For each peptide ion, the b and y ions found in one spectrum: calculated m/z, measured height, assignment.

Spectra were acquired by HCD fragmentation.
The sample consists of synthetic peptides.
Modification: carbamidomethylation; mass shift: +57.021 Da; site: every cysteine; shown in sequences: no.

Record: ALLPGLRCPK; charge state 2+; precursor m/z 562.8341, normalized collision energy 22
414.231, 100 (y7++)
827.456, 55 (y7)
470.773, 35 (y8++)
185.128, 25 (b2)
298.213, 15 (b3)
940.540, 3 (y8)
730.403, 3 (y6)
244.166, 3 (y2)
560.297, 3 (y4)
527.315, 2 (y9++)
147.113, 2 (y1)
881.503, 2 (b8)
721.472, 2 (b7)
673.381, 1 (y5)
404.196, 1 (y3)
395.265, 1 (b4)

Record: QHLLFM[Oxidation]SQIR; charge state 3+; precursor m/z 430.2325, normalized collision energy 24
503.294, 100 (y4)
639.361, 37 (b5)
650.329, 27 (y5)
492.293, 27 (b4)
288.203, 21 (y2)
416.262, 18 (y3)
379.209, 14 (b3)
175.119, 11 (y1)
266.125, 6 (b2)
399.202, 6 (y6++)
325.668, 6 (y5++)
393.702, 5 (b6++)
252.150, 5 (y4++)
797.397, 2 (y6)
786.397, 2 (b6)
246.650, 1 (b4++)

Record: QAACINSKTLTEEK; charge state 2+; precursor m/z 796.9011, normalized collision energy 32
1049.547, 100 (y9)
271.140, 59 (b3)
697.353, 57 (y12++)
720.377, 52 (y6)
276.155, 44 (y2)
1162.631, 39 (y10)
935.504, 39 (y8)
1322.662, 39 (y11)
200.103, 38 (b2)
506.246, 36 (y4)
1393.699, 33 (y12)
147.113, 29 (y1)
661.835, 26 (y11++)
848.472, 23 (y7)
619.330, 23 (y5)
732.872, 17 (y13++)
431.171, 16 (b4)
405.198, 15 (y3)
581.819, 10 (y10++)
544.255, 4 (b5)
1464.736, 4 (y13)

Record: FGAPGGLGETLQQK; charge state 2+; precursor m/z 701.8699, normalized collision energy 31
564.306, 100 (y11++)
205.097, 18 (b2)
803.426, 16 (y7)
1127.605, 12 (y11)
1030.553, 10 (y10)
599.825, 8 (y12++)
147.113, 8 (y1)
600.314, 6 (b7)
617.362, 6 (y5)
276.134, 5 (b3)
973.531, 5 (y9)
916.510, 4 (y8)
275.171, 3 (y2)
516.314, 3 (y4)
746.404, 3 (y6)
373.187, 2 (b4)
403.230, 2 (y3)
657.336, 1 (b8)

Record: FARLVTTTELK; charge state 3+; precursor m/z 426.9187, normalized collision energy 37
375.214, 100 (b3)
147.113, 83 (y1)
260.197, 73 (y2)
488.298, 50 (b4)
587.366, 40 (b5)
490.287, 32 (y4)
591.335, 29 (y5)
692.383, 20 (y6)
389.239, 10 (y3)
219.113, 8 (b2)
566.340, 8 (y10++)
188.111, 6 (b3++)
688.414, 4 (b6)

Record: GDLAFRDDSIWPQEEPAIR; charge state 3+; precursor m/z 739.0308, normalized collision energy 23
470.248, 100 (y8++)
939.489, 62 (y8)
1276.596, 42 (b11)
1090.516, 42 (b10)
563.288, 27 (y9++)
638.801, 13 (b11++)
714.378, 10 (y6)
842.437, 8 (y7)
456.293, 8 (y4)
585.336, 5 (y5)
977.432, 5 (b9)
1125.569, 4 (y9)
687.328, 3 (b12++)
545.762, 3 (b10++)
965.476, 2 (y16++)
890.400, 2 (b8)
421.722, 2 (y7++)
286.140, 2 (b3)
815.878, 2 (b14++)
175.119, 1 (y1)
880.400, 1 (b15++)
660.346, 1 (b6)
489.220, 1 (b9++)
929.958, 1 (y15++)
357.177, 1 (b4)
751.357, 1 (b13++)
228.650, 1 (y4++)
663.346, 1 (y11++)
775.373, 1 (b7)

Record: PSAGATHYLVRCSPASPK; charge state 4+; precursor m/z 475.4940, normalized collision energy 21
601.305, 100 (y17+++)
572.295, 65 (y16+++)
639.337, 39 (y11++)
311.651, 24 (b7++)
472.247, 23 (y12+++)
557.805, 19 (y10++)
552.603, 13 (b16+++)
548.616, 13 (y15+++)
185.092, 9 (b2)
393.182, 8 (b8++)
707.867, 5 (y12++)
244.166, 5 (y2)
822.420, 3 (y15++)
467.563, 3 (b13+++)
828.402, 3 (b16++)
438.552, 2 (b12+++)
147.113, 2 (y1)

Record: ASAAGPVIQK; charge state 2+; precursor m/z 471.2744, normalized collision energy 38
147.113, 100 (y1)
159.076, 64 (b2)
275.171, 52 (y2)
641.398, 45 (y6)
388.255, 43 (y3)
712.435, 33 (y7)
584.377, 30 (y5)
230.114, 17 (b3)
292.692, 16 (y5++)
487.324, 10 (y4)
783.472, 9 (y8)

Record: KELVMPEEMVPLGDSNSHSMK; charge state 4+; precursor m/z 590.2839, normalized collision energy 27
586.772, 100 (y11++)
601.338, 20 (b5)
391.517, 18 (y11+++)
1087.516, 17 (b9)
956.476, 15 (b8)
962.400, 13 (y9)
470.297, 10 (b4)
636.306, 10 (y12++)
1172.536, 8 (y11)
538.245, 6 (y10++)
481.703, 5 (y9++)
827.433, 5 (b7)
1186.585, 4 (b10)
879.395, 4 (y16++)
1075.484, 4 (y10)
766.348, 3 (y14++)
478.742, 3 (b8++)
790.351, 3 (y7)
544.262, 3 (b9++)
701.826, 2 (y13++)
365.185, 2 (y3)
147.113, 2 (y1)
905.378, 2 (y8)
258.145, 1 (b2)
424.540, 1 (y12+++)
703.319, 1 (y6)
593.796, 1 (b10++)
630.279, 1 (y17+++)
278.153, 1 (y2)
830.869, 1 (y15++)
395.679, 1 (y7++)
349.699, 1 (b6++)
589.276, 1 (y5)
414.220, 1 (b7++)
371.229, 1 (b3)
698.391, 1 (b6)
453.193, 1 (y8++)
1271.605, 1 (y12)

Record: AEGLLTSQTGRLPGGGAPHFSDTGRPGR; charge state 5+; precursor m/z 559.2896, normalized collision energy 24
560.285, 100 (y17+++)
201.087, 66 (b2)
770.388, 42 (y23+++)
736.705, 41 (y22+++)
258.108, 39 (b3)
665.009, 34 (y20+++)
522.590, 29 (y16+++)
371.193, 28 (b4)
631.326, 18 (y19+++)
707.695, 17 (y21+++)
322.185, 16 (y6++)
783.382, 13 (y16++)
409.539, 13 (y11+++)
808.083, 11 (y24+++)
613.805, 10 (y11++)
484.277, 10 (b5)
734.856, 4 (y15++)
612.319, 4 (y18+++)
557.796, 3 (b11++)
496.749, 3 (y9++)
585.324, 2 (b6)
565.279, 2 (y10++)
677.834, 2 (y13++)
329.193, 1 (y3)
423.215, 1 (y8++)
452.225, 1 (y13+++)
490.240, 1 (y15+++)